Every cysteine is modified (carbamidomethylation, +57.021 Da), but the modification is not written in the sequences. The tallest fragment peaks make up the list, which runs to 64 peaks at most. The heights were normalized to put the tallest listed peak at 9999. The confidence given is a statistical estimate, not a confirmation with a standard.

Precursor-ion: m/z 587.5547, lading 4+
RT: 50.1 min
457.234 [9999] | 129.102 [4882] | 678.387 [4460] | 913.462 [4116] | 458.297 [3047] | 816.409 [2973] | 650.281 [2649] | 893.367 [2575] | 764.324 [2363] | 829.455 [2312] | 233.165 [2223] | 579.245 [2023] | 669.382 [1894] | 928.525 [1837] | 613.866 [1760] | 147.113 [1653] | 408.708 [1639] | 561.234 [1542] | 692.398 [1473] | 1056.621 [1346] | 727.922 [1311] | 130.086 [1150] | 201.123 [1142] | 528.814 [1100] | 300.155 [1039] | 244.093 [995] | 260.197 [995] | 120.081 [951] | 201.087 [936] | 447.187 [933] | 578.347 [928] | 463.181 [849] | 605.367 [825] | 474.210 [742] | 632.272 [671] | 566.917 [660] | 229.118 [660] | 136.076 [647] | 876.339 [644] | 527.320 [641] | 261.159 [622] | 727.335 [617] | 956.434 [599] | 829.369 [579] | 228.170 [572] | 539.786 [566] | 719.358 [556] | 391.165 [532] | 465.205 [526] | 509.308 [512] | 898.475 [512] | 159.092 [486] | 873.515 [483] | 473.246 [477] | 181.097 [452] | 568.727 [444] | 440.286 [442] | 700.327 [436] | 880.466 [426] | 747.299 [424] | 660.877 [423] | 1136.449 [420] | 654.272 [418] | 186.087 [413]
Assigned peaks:
  147.113 y1 +K
  260.197 y2 +L
  458.297 y4 +PT
  605.367 y5 +F
  692.398 y6 +S
  829.455 y7 +H
  928.525 y8 +V
  1056.621 y9 +K
  528.814 y9^2+
  578.347 y10^2+ +V
  613.866 y11^2+ +A
  678.387 y12^2+ +E
  727.922 y13^2+ +V
  391.165 b3 +KM(+15.99)D
  579.245 b5 +ST
  650.281 b6 +A
  764.324 b7 +N
  893.367 b8 +E
  447.187 b8^2+
  129.102 y1-H2O
  130.086 y1-NH3
  440.286 y4-H2O
  669.382 y12-H2O^2+
  632.272 b6-H2O
  700.327 b7-CH4SO
  747.299 b7-NH3
  829.369 b8-CH4SO
  876.339 b8-NH3
  186.087 internal AN
  201.087 internal EA
  201.123 internal EV-CO
  228.170 internal VK
  229.118 internal EV
  244.093 internal NE
  300.155 internal VEA
  120.081 imm F
Call: KM(+15.99)DSTANEVEAVKVHSFPTLK - 99%
Calculated mass: 2346.1889 Da; Precursor error: +0.3 ppm; Share of listed intensity explained: 60%; Backbone bonds with an ion: 16 of 20; Protein match: Protein disulfide-isomerase (P4HB, P07237); Observed mass: 2346.190 Da; Stretches of unproven order: K1-D3, S4-T5, P18-T19

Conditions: Material from Homo sapiens was analysed. Conditions of this sample: clinical group: histologically normal; time: fetal; material: gut; extract: basic reversed-phase peptide fractionation; method: basic reversed-phase fractionation, LTQ Orbitrap Elite; fraction: 12. Fragmentation used: HCD.